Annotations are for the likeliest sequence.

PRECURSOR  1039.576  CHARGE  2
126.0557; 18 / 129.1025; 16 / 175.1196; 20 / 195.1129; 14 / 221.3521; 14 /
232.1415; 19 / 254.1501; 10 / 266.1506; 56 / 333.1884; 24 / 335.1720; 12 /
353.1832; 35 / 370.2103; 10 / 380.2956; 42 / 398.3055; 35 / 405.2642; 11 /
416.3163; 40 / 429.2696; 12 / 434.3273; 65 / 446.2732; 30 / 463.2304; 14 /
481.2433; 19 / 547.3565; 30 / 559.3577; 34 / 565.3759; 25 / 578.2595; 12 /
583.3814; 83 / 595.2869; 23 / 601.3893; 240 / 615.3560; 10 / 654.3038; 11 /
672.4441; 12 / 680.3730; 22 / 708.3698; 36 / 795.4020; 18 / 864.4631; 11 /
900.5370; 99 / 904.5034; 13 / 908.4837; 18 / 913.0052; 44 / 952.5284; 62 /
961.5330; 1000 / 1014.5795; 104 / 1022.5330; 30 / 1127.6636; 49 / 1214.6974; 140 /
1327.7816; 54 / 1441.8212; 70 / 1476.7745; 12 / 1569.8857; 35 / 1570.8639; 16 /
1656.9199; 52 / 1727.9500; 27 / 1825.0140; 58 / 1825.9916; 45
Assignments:
175.1196	y(1) +R
232.1415	y(2) +G
333.1884	y(3) +T
446.2732	y(4) +L
559.3577	y(5) +L
672.4441	y(6) +L
900.5370	y(8) +PM
1014.5795	y(9) +N
1127.6636	y(10) +I
1214.6974	y(11) +S
1327.7816	y(12) +L
1441.8212	y(13) +N
1569.8857	y(14) +Q
1656.9199	y(15) +S
1727.9500	y(16) +A
1825.0140	y(17) +P
913.0052	y(17)++
961.5330	y(18)++ +P
254.1501	b(3) +GVP
864.4631	b(9)
952.5284	y(18)-H2O++
129.1025	a(2)
195.1129	internal PP
266.1506	internal PPA
353.1832	internal PPAS
481.2433	internal PPASQ
595.2869	internal PPASQN
ID: GVPPASQNLSINPMLLLTGR
Match probability: 99%
Competing matches: none in contention
PTMs: none
Formula: C91H156N26O27S
Share of listed intensity explained: 70%
Protein match: All-trans-retinol dehydrogenase [NAD(+)] ADH1B (ADH1B, P00325)
Position in protein: 294-313
Observed mass: 2077.137 Da
Order not shown by the fragments: G1-V2, P13-M14

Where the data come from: Organism: Homo sapiens. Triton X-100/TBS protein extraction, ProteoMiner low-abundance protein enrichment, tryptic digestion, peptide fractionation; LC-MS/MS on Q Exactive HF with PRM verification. Experimental condition: material: liver tissue; method: LC-MS/MS, Q Exactive HF. The fragments were produced by HCD.